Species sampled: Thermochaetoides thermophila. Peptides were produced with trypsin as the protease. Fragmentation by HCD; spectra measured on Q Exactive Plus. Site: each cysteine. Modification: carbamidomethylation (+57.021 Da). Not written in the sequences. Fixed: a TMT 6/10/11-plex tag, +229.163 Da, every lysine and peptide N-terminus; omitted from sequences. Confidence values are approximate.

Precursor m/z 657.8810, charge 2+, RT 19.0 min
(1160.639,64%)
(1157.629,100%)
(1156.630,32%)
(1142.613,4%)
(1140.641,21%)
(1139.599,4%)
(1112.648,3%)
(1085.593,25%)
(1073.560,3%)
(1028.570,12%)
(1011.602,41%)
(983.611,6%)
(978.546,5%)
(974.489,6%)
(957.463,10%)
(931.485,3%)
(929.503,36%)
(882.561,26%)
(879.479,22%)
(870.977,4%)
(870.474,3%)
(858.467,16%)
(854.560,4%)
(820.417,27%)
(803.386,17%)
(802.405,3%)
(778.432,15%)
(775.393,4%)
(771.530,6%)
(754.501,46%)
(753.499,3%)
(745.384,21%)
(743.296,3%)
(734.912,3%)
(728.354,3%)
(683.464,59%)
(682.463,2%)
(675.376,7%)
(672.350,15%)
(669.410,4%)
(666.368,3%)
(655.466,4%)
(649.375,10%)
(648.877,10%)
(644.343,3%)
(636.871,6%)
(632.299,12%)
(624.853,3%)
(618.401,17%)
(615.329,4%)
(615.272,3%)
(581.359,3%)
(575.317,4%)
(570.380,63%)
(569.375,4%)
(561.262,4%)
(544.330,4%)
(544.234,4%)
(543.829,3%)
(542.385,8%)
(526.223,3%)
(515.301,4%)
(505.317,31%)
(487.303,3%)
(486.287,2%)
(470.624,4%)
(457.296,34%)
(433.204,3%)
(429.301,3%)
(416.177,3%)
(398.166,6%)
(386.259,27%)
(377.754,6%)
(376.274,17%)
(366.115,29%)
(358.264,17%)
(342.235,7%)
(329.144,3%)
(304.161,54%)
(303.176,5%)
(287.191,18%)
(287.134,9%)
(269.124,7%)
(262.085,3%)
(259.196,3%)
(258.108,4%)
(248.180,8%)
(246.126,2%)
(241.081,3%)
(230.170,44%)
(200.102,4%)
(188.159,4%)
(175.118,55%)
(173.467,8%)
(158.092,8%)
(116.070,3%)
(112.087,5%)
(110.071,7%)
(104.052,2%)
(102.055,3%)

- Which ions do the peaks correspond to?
  175.118 y1 +R | 304.161 y2 +E | 433.204 y3 +E | 561.262 y4 +Q | 632.299 y5 +A | 745.384 y6 +L | 858.467 y7 +I | 929.503 y8 +A | 1028.570 y9 +V | 287.191 b1 +G | 386.259 b2 +V | 457.296 b3 +A | 570.380 b4 +I | 683.464 b5 +L | 754.501 b6 +A | 882.561 b7 +Q | 1011.602 b8 +E | 1140.641 b9 +E | 158.092 y1-NH3 | 287.134 y2-NH3 | 416.177 y3-NH3 | 544.234 y4-NH3 | 615.272 y5-NH3 | 728.354 y6-NH3 | 259.196 a1 | 358.264 a2 | 429.301 a3 | 542.385 a4 | 655.466 a5 | 854.560 a7 | 983.611 a8 | 1112.648 a9 | 648.877 prec-H2O 2+ | 200.102 int(AQ) | 258.108 int(QE) | 329.144 int(AQE) | 102.055 imm(E) | 112.087 imm(R-NH3) | 230.170 intact tag | 649.375 prec-H2O 2+ isotope

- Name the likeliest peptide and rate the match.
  {"GVAILAQEER": "confident"}

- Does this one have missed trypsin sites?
  Missed cleavages: none.